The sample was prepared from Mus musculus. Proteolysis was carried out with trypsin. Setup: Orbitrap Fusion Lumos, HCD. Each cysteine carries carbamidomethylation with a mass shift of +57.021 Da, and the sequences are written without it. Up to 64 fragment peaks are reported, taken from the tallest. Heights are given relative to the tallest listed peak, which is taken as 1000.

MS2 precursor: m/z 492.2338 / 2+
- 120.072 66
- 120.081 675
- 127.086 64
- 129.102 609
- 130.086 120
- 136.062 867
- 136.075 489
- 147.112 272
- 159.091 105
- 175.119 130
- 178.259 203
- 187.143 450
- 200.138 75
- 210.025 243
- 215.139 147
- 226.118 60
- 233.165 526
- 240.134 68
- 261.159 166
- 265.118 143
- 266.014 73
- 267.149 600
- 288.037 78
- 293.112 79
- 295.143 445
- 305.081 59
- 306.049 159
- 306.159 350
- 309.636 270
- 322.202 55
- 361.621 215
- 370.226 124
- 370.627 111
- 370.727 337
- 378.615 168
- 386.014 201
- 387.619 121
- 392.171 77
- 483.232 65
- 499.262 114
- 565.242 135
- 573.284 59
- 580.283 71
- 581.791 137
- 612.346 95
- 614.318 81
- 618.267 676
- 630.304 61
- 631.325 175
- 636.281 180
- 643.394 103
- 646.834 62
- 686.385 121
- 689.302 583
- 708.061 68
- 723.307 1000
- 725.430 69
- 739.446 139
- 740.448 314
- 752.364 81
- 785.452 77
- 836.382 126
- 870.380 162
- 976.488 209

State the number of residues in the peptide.
Length: 9 residues.

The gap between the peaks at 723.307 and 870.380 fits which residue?
Here the gap is 147.073, a match for phenylalanine (F) with its residue mass of 147.068.

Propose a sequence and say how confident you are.
LFSASGDMR (0.99)

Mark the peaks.
120.081 immonium F
175.119 y(1)
233.165 a(2)
261.159 b(2)
306.159 y(2)
309.636 y(6)-H2O^2
483.232 prec-H2O^2
565.242 y(5)
618.267 y(6)-H2O
636.281 y(6)
723.307 y(7)
870.380 y(8)

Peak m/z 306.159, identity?
What appears at m/z 306.159 is y(2), namely the last 2 residues (MR), charge 1+.

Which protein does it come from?
Cation-independent mannose-6-phosphate receptor (Igf2r, Q07113), residues 2150 to 2158.